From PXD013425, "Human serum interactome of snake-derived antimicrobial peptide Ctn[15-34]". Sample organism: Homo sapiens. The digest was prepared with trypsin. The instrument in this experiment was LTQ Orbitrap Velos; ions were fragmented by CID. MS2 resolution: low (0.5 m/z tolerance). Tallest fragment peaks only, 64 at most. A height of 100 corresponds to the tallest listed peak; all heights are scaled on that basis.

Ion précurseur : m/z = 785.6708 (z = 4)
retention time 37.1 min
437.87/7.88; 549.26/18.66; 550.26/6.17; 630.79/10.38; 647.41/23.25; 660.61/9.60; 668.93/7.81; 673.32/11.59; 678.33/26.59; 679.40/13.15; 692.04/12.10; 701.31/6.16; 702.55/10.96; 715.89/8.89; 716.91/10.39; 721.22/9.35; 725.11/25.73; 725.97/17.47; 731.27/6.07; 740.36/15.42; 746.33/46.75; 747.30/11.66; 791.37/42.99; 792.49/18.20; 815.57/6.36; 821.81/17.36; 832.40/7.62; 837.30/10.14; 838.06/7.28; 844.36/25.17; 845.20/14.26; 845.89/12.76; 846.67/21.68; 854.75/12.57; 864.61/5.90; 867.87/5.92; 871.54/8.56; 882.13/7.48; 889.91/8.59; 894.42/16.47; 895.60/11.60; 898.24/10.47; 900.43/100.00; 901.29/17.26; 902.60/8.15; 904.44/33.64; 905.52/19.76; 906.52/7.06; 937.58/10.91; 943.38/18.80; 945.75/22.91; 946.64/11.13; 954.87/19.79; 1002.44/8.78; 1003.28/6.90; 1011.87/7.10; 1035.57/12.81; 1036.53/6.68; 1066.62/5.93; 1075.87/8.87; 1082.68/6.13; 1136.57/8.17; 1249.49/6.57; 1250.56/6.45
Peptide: VTIKPAPETEKRPQDAKNTMILEIC(+57.02)TR - 0.99
Precursor error: +0.4 ppm; Backbone bonds with an ion: 13 of 26; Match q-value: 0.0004; Source protein: Complement C3 (C3, P01024); Residues: 1365-1391; Order not fixed by the main ion series: V1-K4, P7-T9, K11-D15, A16-K17, I24-R27
Peak identities: 549.26: y4 | 678.33: y5 | 791.37: y6 | 904.44: y7 | 1035.57: y8 | 1136.57: y9 | 844.36: y21(3+) | 867.87: y22(3+) | 900.43: y23(3+) | 937.58: b9 | 1066.62: b10 | 845.89: b15(2+) | 945.75: b17(2+) | 1002.44: b18(2+) | 746.33: b20(3+) | 550.26: y4 isotope | 679.40: y5 isotope | 792.49: y6 isotope | 905.52: y7 isotope | 1036.53: y8 isotope